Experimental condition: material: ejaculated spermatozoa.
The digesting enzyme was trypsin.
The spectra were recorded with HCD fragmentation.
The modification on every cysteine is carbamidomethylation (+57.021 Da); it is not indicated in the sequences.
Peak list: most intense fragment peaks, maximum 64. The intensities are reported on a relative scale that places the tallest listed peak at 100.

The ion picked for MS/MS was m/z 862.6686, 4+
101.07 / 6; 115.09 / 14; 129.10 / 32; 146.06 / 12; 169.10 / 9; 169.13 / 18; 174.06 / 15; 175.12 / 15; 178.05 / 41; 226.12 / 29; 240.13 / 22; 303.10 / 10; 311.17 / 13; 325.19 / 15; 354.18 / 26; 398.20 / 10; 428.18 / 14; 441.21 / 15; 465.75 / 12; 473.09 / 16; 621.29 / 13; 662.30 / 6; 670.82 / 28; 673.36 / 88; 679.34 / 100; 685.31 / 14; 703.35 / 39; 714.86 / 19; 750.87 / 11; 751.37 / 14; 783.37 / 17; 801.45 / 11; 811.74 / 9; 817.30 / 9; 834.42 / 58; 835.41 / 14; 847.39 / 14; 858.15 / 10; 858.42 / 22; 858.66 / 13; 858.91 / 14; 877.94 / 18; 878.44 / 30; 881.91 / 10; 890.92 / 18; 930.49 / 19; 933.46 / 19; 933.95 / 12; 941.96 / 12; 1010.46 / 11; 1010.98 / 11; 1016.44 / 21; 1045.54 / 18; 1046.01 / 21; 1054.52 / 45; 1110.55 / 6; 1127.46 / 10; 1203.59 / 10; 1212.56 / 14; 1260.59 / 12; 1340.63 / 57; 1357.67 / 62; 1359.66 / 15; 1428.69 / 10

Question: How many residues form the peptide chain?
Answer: 33 residues.

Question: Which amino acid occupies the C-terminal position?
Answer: Arginine, R.

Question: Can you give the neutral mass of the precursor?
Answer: 3446.645 Da, the result of (m/z minus 1.00728) times 4.

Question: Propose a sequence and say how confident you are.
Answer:
1. [Acetyl]-MEEGGRDKAPVQPQQSPAAAPGGTDEKPSGKER (99%)

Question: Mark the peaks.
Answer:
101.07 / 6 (imm Q); 115.09 / 14 (none); 129.10 / 32 (none); 146.06 / 12 (a1); 169.10 / 9 (int(AP)); 169.13 / 18 (none); 174.06 / 15 (b1); 175.12 / 15 (y1); 178.05 / 41 (none); 226.12 / 29 (int(QP)); 240.13 / 22 (int(PAA)); 303.10 / 10 (b2); 311.17 / 13 (int(PAAA)); 325.19 / 15 (int(PVQ)); 354.18 / 26 (int(QPQ)); 398.20 / 10 (none); 428.18 / 14 (int(PGGTD)); 441.21 / 15 (int(PQQS)); 465.75 / 12 (y8++); 473.09 / 16 (none); 621.29 / 13 (none); 662.30 / 6 (b12-NH3++); 670.82 / 28 (b12++); 673.36 / 88 (y6); 679.34 / 100 (y13++); 685.31 / 14 (none); 703.35 / 39 (y21+++); 714.86 / 19 (y14++); 750.87 / 11 (none); 751.37 / 14 (none); 783.37 / 17 (b14++); 801.45 / 11 (y7); 811.74 / 9 (none); 817.30 / 9 (b7); 834.42 / 58 (y17++); 835.41 / 14 (none); 847.39 / 14 (b15++); 858.15 / 10 (precursor-H2O++++); 858.42 / 22 (precursor-NH3++++); 858.66 / 13 (none); 858.91 / 14 (none); 877.94 / 18 (y18++); 878.44 / 30 (y18++ iso1); 881.91 / 10 (b16-H2O++); 890.92 / 18 (b16++); 930.49 / 19 (y8); 933.46 / 19 (y19-NH3++); 933.95 / 12 (none); 941.96 / 12 (y19++); 1010.46 / 11 (b19++); 1010.98 / 11 (none); 1016.44 / 21 (b9); 1045.54 / 18 (y9); 1046.01 / 21 (b20++); 1054.52 / 45 (y21++); 1110.55 / 6 (none); 1127.46 / 10 (none); 1203.59 / 10 (y11); 1212.56 / 14 (b11); 1260.59 / 12 (none); 1340.63 / 57 (b12); 1357.67 / 62 (y13); 1359.66 / 15 (none); 1428.69 / 10 (y14)

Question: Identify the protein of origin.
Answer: 26S proteasome non-ATPase regulatory subunit 2 (PSMD2, Q13200), residues 1 to 33.

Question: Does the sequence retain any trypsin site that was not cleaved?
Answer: 3 missed: after R6, K8 and K31.

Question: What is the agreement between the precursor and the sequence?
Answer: m/z calculated: 862.6694. Resulting error: -0.9 ppm.